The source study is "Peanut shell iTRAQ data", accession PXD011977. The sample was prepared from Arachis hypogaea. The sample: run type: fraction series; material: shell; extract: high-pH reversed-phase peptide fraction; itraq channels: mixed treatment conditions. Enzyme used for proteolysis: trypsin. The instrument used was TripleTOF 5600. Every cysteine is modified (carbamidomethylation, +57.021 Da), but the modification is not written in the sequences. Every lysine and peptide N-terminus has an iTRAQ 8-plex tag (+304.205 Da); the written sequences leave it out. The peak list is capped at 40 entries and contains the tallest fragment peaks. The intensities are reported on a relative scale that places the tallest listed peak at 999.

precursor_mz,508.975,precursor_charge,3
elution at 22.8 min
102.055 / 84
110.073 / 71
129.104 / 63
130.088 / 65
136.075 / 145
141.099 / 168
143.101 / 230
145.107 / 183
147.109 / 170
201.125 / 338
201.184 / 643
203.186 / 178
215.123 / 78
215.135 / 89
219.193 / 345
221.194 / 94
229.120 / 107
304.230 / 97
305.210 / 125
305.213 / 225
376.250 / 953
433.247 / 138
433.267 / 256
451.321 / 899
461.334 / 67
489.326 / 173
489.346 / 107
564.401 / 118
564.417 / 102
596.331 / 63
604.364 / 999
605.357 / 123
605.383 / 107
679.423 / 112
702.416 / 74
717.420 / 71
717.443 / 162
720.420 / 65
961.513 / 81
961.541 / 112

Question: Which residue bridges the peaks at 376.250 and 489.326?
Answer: The gap amounts to 113.076; the matching residue is leucine or isoleucine (L/I) at residue mass 113.084.

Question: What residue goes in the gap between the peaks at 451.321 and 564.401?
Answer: A difference of 113.080 is observed; it matches leucine or isoleucine (L/I), residue mass 113.084.

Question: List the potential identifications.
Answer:
1. AIDLEDIK - 99%

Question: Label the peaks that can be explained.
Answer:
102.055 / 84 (Imm-E)
110.073 / 71 (?)
129.104 / 63 (?)
130.088 / 65 (?)
136.075 / 145 (?)
141.099 / 168 (?)
143.101 / 230 (?)
145.107 / 183 (?)
147.109 / 170 (?)
201.125 / 338 (ID-CO internal)
201.184 / 643 (?)
203.186 / 178 (?)
215.123 / 78 (?)
215.135 / 89 (?)
219.193 / 345 (?)
221.194 / 94 (?)
229.120 / 107 (ID internal)
304.230 / 97 (?)
305.210 / 125 (?)
305.213 / 225 (tag ion)
376.250 / 953 (b1)
433.247 / 138 (?)
433.267 / 256 (?)
451.321 / 899 (y1)
461.334 / 67 (a2)
489.326 / 173 (b2)
489.346 / 107 (?)
564.401 / 118 (y2)
564.417 / 102 (?)
596.331 / 63 (?)
604.364 / 999 (b3)
605.357 / 123 (?)
605.383 / 107 (?)
679.423 / 112 (y3)
702.416 / 74 (?)
717.420 / 71 (?)
717.443 / 162 (b4)
720.420 / 65 (?)
961.513 / 81 (b6)
961.541 / 112 (?)

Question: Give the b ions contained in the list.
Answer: b1, b2, b3, b4 and b6.

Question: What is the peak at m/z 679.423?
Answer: That's y3 at m/z 679.423, in other words the last 3 residues (DIK), charge 1+.

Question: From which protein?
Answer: MHD domain-containing protein (Ahy_A03g011140, A0A445DPR4), residues 272 to 279 (other genes whose proteins hold it: 1).